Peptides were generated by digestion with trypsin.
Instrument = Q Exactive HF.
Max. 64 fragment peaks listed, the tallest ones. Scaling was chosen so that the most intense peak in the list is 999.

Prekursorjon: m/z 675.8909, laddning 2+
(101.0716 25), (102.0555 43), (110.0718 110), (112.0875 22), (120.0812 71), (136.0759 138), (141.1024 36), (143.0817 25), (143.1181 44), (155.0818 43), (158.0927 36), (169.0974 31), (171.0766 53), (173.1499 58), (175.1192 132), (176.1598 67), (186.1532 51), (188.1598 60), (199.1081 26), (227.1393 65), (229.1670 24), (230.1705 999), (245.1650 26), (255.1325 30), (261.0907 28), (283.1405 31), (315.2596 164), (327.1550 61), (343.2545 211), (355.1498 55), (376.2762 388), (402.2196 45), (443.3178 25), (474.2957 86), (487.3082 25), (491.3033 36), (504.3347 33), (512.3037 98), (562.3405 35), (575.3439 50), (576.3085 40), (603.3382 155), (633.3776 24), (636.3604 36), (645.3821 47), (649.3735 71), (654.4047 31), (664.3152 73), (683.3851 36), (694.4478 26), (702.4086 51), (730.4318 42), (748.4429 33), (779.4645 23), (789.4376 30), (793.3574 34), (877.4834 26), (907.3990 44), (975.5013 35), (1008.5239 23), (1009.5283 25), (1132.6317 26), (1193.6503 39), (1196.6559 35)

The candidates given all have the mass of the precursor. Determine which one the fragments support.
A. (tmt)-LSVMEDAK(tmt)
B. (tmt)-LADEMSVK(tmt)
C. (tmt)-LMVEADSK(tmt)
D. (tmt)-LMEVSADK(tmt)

D, i.e. (tmt)-LMEVSADK(tmt). Ion types: b and y; matched: 6 for A, 4 for B, 8 for C and 13 for D.

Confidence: very strong, 99%
Fragment matches: 376.2762: y1+, 491.3033: y2+, 562.3405: y3+, 649.3735: y4+, 748.4429: y5+, 877.4834: y6+, 1008.5239: y7+, 343.2545: b1+, 474.2957: b2+, 603.3382: b3+, 702.4086: b4+, 789.4376: b5+, 975.5013: b7+, 730.4318: y5-H2O+, 315.2596: a1+, 575.3439: a3+, 102.0555: E immonium, 230.1705: whole tag, 1009.5283: y7+ iso1
Apparently also in the isolation window: (tmt)-GDFDENLNYPEQK(tmt) [z=3] - 402.2196: b2+, 504.3347: y2+, 633.3776: y3+, 664.3152: b4+, 793.3574: b5+, 907.3990: b6+